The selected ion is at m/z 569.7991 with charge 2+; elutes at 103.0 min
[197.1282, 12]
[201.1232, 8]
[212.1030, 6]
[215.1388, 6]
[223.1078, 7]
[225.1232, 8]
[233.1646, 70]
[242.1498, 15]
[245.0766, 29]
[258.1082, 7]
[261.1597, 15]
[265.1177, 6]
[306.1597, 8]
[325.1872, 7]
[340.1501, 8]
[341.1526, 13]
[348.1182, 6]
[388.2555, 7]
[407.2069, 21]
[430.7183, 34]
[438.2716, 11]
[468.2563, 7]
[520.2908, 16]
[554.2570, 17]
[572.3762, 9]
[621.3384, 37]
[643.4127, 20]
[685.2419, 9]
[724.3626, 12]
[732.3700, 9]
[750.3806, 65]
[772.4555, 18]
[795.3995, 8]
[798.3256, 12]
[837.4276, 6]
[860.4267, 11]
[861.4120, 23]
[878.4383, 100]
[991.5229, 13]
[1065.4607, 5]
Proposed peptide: FLQETLTMR
Probability correct: 0.99
Mods: none; Mass error: -1.4 ppm; Backbone bonds with an ion: 7 of 8; Species: Chlorobaculum tepidum; Neutral mass: 1137.584 Da
Fragment ions:
mz,ion
197.1282,int(TL-H2O)
215.1388,int(TL)
233.1646,a2
242.1498,int(LQ)
258.1082,int(QE)
261.1597,b2
306.1597,y2
407.2069,y3
430.7183,y7-H2O(2+)
520.2908,y4
621.3384,y5
732.3700,y6-H2O
750.3806,y6
860.4267,y7-H2O
861.4120,y7-NH3
878.4383,y7
991.5229,y8
Probably mixed in: DSYEAALGALK (2+), giving y4 388.2555, y6 572.3762, y7 643.4127, y8 772.4555

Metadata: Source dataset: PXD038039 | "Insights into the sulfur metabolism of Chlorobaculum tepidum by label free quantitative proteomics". The sample was obtained from Chlorobaculum tepidum TLS. Proteolysis was carried out with trypsin. Fragmentation method: HCD.